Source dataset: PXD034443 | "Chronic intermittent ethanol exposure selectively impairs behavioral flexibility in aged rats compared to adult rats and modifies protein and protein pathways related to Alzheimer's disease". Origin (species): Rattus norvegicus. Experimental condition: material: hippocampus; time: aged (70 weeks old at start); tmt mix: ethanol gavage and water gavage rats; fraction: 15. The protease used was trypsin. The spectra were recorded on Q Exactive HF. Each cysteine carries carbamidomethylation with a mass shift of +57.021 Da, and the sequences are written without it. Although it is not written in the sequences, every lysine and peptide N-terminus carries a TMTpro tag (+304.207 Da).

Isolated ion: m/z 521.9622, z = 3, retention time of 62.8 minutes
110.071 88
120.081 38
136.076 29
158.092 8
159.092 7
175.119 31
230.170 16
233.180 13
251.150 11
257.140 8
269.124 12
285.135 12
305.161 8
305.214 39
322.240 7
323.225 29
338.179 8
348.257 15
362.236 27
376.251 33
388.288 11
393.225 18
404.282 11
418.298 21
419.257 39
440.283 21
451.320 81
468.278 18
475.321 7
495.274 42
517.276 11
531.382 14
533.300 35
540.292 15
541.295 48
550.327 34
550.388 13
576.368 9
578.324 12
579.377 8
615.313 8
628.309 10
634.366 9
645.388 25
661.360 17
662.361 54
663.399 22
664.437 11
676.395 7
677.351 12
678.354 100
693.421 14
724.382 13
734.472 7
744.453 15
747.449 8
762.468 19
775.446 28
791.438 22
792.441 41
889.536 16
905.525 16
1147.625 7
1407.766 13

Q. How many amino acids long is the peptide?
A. It contains 10 residues.

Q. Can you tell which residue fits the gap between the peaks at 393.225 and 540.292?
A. The peaks are 147.067 apart, matching phenylalanine (F) with residue mass 147.068.

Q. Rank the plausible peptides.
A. NNQLLHFAFR
Certainty: high, 99%

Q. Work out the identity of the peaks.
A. 110.07 (imm. H); 120.08 (imm. F); 158.09 (y1-NH3); 175.12 (y1); 305.16 (y2-NH3); 305.21 (whole tag); 393.23 (y3); 419.26 (b1); 533.30 (b2); 540.29 (y4); 661.36 (b3); 677.35 (y5)

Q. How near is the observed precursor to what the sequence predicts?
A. Calc. m/z 521.9620, error +0.3 ppm.

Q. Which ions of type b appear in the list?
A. b1, b2 and b3.

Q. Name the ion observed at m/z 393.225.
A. Ion y3 is the peak at m/z 393.225: the last 3 residues (AFR), charge 1+.

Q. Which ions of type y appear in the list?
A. y1, y3, y4 and y5.